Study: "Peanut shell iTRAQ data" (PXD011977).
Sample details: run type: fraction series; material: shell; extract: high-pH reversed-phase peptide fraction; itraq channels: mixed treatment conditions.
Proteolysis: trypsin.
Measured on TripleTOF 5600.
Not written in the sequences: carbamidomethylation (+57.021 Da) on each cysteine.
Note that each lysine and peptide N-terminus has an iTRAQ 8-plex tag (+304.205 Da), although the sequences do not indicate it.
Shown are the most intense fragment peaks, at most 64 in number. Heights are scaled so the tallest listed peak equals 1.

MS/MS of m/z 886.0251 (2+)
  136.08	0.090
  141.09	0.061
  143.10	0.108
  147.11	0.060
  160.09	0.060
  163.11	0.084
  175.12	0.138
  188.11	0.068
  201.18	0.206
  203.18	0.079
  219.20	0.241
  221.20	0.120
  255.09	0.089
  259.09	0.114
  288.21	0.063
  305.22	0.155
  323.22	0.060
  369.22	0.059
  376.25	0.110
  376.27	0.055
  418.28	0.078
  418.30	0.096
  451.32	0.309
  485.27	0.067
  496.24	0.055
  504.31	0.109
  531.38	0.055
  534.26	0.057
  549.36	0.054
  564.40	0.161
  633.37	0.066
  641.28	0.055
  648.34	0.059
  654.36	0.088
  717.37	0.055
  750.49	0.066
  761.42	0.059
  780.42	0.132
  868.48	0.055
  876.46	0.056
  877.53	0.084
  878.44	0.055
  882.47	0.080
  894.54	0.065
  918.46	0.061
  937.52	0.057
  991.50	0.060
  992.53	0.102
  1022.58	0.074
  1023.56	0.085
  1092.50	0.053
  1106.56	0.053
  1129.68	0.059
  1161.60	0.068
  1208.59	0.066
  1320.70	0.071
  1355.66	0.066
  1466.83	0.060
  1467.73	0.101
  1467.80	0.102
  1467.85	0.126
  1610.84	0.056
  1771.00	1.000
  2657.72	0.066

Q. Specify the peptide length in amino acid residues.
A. The peptide is 9 residues long.

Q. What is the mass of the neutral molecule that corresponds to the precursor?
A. 1770.036 Da; that is (m/z − 1.00728) times 2.

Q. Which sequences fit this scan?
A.
- AQEFIQWLK [99%]

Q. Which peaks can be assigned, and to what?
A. {"cleaved tag": 305.22, "b1": 376.25, "y1": 451.32, "b2": 504.31, "y2": 564.40, "y3": 750.49, "b4": 780.42, "b5-NH3": 876.46, "p-NH3 2+": 877.53, "b8": 1320.70}